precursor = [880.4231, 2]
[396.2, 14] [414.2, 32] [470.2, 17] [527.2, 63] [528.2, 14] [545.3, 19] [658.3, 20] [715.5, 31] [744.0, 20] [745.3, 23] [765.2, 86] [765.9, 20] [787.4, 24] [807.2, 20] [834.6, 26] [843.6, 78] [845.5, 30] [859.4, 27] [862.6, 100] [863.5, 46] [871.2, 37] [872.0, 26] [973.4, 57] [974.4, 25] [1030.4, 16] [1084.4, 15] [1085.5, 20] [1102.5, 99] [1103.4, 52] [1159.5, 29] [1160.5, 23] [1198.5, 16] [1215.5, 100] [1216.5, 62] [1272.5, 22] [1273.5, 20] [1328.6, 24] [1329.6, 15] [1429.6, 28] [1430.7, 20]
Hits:
* (+57.02)-WSTIIENNFQEGHK (confidence 0.70)
Observed mass: 1758.832 Da
Peaks accounted for: y4 = 470.2; y6 = 745.3; y7 = 859.4; y8 = 973.4; y9 = 1102.5; y10 = 1215.5; y11 = 1328.6; y12 = 1429.6; y12++ = 715.5; b4 = 545.3; b5 = 658.3; b6 = 787.4; y9-H2O = 1084.4; y9-NH3 = 1085.5; y10-NH3 = 1198.5; b3-H2O = 414.2; b4-H2O = 527.2; b10-H2O = 1272.5; precursor-H2O++ = 871.2; b4-H2O isotope = 528.2; y8 isotope = 974.4; y9 isotope = 1103.4; y10 isotope = 1216.5; y11 isotope = 1329.6; y12 isotope = 1430.7

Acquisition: The sample was prepared from Homo sapiens. Recorded for this sample: strain: 293T; material: cell lysate; extract: streptavidin affinity purification. The proteins were cleaved with trypsin. The peptides were measured on LTQ Orbitrap Velos. Fragment tolerance: 0.5 m/z.